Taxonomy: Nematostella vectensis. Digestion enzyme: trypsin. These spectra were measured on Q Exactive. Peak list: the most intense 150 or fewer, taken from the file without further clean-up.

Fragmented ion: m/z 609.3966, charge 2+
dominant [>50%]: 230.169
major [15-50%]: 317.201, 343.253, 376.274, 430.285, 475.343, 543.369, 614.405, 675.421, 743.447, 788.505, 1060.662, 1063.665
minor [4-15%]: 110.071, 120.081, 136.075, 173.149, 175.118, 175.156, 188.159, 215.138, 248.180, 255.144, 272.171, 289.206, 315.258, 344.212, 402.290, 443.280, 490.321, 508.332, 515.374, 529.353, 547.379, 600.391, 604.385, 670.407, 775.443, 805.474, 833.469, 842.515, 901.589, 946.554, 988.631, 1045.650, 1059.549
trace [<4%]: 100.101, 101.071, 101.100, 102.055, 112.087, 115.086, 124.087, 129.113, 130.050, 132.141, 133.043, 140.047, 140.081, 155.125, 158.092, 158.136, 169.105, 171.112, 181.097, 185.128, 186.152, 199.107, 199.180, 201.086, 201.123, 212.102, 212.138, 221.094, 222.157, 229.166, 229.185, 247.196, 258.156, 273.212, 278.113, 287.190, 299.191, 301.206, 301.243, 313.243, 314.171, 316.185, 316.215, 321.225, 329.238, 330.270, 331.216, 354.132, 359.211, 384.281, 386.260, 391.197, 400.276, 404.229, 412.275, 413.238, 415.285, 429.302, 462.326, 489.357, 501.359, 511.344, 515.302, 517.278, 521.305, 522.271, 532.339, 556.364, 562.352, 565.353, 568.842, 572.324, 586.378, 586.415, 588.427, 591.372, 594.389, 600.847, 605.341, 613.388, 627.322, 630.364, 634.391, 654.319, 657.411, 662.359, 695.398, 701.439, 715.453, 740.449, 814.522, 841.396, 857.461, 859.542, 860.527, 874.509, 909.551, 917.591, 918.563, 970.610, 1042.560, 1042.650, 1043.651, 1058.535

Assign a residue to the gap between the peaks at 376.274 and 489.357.
The spacing comes out at 113.083. That corresponds to leucine or isoleucine (L/I), residue mass 113.084.

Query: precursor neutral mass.
In daltons, 1216.779, from (m/z − 1.00728) × 2.

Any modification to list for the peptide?
Yes, it has a TMT 6/10/11-plex tag on the N-terminus and a TMT 6/10/11-plex tag on K7.

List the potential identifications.
[TMT6plex]-SILADLK[TMT6plex] 98%

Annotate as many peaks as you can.
  230.17 intact tag
  289.21 a1
  317.20 b1
  376.27 y1
  402.29 a2
  412.28 b2-H2O
  413.24 int(ILAD)
  430.29 b2
  489.36 y2
  515.37 a3
  543.37 b3
  586.38 y3-H2O
  586.42 a4
  600.39 p-H2O²⁺
  604.39 y3
  614.41 b4
  657.41 y4-H2O
  675.42 y4
  788.51 y5
  814.52 a6
  842.52 b6
  901.59 y6

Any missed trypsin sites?
Missed cleavages: none.

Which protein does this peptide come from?
Uncharacterized protein (NEMVEDRAFT_v1g213483, A7SK26), residues 172 to 178.

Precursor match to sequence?
We calculate m/z 609.3971, so the error is -0.8 ppm.